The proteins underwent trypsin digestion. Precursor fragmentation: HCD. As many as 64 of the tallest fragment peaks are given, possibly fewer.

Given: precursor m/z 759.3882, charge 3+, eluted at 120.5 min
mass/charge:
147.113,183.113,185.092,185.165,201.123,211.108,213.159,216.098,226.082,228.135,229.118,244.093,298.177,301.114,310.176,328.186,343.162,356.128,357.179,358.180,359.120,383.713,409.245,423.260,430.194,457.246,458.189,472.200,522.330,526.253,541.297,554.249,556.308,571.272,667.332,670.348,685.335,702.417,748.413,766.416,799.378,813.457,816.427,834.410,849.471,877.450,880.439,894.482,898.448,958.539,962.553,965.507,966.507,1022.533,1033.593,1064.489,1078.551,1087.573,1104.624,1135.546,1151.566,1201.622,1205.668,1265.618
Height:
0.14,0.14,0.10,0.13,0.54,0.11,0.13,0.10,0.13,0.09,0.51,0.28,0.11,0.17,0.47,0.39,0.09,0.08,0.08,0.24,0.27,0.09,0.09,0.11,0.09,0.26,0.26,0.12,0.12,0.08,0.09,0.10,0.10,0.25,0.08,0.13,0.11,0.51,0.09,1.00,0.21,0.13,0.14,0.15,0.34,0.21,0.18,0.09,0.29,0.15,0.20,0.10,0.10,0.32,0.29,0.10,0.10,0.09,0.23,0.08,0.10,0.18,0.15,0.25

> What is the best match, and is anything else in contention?
EVVIDENVINEGAQPM[Oxidation]LVYK
Confidence in the match: 0.99
Competing matches: nothing close

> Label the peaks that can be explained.
y1 at 147.11, VI-CO internal at 185.17, a2 at 201.12, b2-H2O at 211.11, VI internal at 213.16, EN-CO internal at 216.10, EN-H2O internal at 226.08, IN internal at 228.14, b2 at 229.12, EN internal at 244.09, NEG internal at 301.11, y2 at 310.18, b3 at 328.19, ENV internal at 343.16, INE internal at 357.18, PM[Oxidation]L internal at 358.18, DEN internal at 359.12, y6++ at 383.71, y3 at 409.25, b4-H2O at 423.26, PM[Oxidation]LV internal at 457.25, DENV internal at 458.19, IDEN internal at 472.20, y4 at 522.33, b5 at 556.31, b6-H2O at 667.33, b6 at 685.34, y6-CH4SO at 702.42, y6 at 766.42, b7 at 799.38, y7-NH3 at 877.45, b8-H2O at 880.44, y7 at 894.48, b8 at 898.45, y9-CH4SO at 958.54, y8 at 965.51, y8 M+1 at 966.51, y9 at 1022.53, y10-CH4SO at 1087.57, y10 at 1151.57, y11-CH4SO at 1201.62, y11 at 1265.62